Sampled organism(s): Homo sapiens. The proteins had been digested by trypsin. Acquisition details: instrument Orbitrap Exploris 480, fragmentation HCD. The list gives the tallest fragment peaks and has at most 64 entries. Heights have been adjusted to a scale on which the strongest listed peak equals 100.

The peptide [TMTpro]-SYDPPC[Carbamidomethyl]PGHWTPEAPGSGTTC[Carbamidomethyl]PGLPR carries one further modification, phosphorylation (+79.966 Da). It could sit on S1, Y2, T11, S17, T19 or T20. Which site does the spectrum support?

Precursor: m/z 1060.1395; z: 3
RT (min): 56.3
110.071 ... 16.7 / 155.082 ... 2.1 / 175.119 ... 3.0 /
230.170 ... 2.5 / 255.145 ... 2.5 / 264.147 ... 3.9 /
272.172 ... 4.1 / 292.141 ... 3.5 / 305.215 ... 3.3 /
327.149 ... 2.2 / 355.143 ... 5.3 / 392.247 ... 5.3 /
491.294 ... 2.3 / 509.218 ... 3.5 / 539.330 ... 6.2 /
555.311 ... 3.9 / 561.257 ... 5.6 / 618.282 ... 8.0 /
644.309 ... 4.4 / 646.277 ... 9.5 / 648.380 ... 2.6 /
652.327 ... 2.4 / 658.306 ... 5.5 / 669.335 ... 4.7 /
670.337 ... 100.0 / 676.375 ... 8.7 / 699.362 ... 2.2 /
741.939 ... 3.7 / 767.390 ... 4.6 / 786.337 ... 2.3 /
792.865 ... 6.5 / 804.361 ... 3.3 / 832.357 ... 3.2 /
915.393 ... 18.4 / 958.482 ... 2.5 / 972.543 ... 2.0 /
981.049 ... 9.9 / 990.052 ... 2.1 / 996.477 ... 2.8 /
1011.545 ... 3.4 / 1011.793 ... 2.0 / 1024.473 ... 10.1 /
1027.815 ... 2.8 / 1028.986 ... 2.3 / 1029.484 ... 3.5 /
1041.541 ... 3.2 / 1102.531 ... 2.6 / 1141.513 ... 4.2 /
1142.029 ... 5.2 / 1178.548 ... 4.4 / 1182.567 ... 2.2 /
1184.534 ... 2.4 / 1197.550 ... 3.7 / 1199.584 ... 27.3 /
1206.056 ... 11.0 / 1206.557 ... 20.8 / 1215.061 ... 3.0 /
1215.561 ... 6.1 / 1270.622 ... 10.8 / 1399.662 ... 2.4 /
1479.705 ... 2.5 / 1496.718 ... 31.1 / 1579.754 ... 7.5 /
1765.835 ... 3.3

Ion evidence (y12 at 1199.584, y13 at 1270.622 and y15 at 1496.718) fits T11, not S17. Compatible with y12 at 1199.584, y13 at 1270.622 and y15 at 1496.718: T11. Not compatible: T19. b9^2 at 658.306, b3 at 670.337 and b6 at 1024.473 will fit T11 but will not fit Y2. The modification sits at T11, so the peptide is [TMTpro]-SYDPPC[Carbamidomethyl]PGHWT[Phospho]PEAPGSGTTC[Carbamidomethyl]PGLPR.

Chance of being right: 0.99
Peak assignments: {"670.337": "b3", "1496.718": "y15", "1199.584": "y12", "1206.557": "y23-H3PO4^2 isotope", "110.071": "H immonium", "1206.056": "y23-H3PO4^2", "1270.622": "y13", "1024.473": "b6", "646.277": "int PPC[Carbamidomethyl]PGH", "1579.754": "y16-H3PO4", "792.865": "b11-H3PO4^2", "539.330": "y5", "658.306": "b9^2", "355.143": "int PPC[Carbamidomethyl]", "392.247": "b1", "767.390": "b4", "1178.548": "b8", "272.172": "y2", "555.311": "b2", "509.218": "int PPC[Carbamidomethyl]PG", "1029.484": "y20-H3PO4^2 isotope", "292.141": "int PGH", "1765.835": "y17-H3PO4", "305.215": "whole tag", "175.119": "y1", "996.477": "a6", "1102.531": "y11", "958.482": "y9", "255.145": "y2-NH3", "1399.662": "y14", "652.327": "b3-H2O", "1028.986": "y20-H3PO4^2", "699.362": "y6", "1182.567": "y12-NH3", "155.082": "int PG"}